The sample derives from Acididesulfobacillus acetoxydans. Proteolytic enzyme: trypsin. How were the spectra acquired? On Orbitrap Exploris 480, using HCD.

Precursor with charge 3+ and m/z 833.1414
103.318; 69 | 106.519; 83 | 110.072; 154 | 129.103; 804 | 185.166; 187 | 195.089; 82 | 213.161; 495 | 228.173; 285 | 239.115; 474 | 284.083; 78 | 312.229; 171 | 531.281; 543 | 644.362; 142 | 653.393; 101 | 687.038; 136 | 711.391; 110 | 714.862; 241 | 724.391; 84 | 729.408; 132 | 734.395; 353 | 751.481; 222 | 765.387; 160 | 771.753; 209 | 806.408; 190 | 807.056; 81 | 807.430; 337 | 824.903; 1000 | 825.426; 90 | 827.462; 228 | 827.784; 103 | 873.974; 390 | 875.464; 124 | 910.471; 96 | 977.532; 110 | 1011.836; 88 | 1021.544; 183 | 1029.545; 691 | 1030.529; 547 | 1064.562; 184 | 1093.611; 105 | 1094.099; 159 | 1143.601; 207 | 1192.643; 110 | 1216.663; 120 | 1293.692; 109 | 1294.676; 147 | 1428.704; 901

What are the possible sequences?
1) VLVKPVDPVEKTQSGIYLPDTAK (high)

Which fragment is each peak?
mz,ion
129.103,y1-18
185.166,a2
213.161,b2
312.229,b3
531.281,y5
644.362,y6
653.393,b12^2+
711.391,y13^2+
751.481,b7
807.430,y7
827.462,precursor-17^3+
873.974,y16^2+
977.532,y9
1029.545,y19^2+
1064.562,y10
1192.643,y11
1293.692,y12

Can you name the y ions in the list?
y5, y6, y7, y9, y10, y11, y12, y13, y16 and y19.

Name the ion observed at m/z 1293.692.
m/z 1293.692, ion y12, the last 12 residues (TQSGIYLPDTAK), charge 1+.

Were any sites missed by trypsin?
Missed cleavages: 1; C-terminal to K11.